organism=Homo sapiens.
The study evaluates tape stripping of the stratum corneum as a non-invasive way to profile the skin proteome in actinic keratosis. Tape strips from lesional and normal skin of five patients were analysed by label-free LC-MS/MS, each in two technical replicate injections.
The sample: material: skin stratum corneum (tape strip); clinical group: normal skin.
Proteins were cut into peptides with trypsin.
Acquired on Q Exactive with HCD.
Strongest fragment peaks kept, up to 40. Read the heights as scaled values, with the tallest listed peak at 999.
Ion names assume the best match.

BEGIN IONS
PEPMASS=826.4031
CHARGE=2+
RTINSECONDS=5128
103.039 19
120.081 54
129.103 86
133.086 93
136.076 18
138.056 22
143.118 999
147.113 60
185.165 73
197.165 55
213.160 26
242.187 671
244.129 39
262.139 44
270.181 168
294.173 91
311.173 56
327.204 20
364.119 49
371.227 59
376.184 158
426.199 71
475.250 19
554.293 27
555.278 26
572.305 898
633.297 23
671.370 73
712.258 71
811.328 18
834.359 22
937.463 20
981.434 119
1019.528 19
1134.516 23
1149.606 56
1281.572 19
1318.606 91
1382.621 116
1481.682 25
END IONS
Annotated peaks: 147.11 y1 +K, 262.14 y2 +D, 376.18 y3 +N, 475.25 y4 +V, 572.31 y5 +P, 671.37 y6 +V, 1019.53 y9 +SNF, 1281.57 y11 +M[Oxidation]D, 1382.62 y12 +T, 1481.68 y13 +V, 270.18 b2 +[Carbamidomethyl]-IV, 371.23 b3 +T, 633.30 b5 +M[Oxidation]D, 834.36 b7 +SN, 981.43 b8 +F, 129.10 y1-H2O, 244.13 y2-H2O, 554.29 y5-H2O, 555.28 y5-NH3, 143.12 a1, 242.19 a2, 311.17 internal PVN, 364.12 internal TM[Oxidation]D, 426.20 internal PVND, 120.08 imm(F)
Sequence: [Carbamidomethyl]-IVTM[Oxidation]DSNFVPVNDK - 90%
Modifications: carbamidomethylation on the N-terminus and oxidation on M4
Elemental formula: C71H114N18O25S
Monoisotopic mass: 1650.7923 Da
Measured neutral mass: 1650.792 Da
Order taken from the database: M4-D5, S6-N7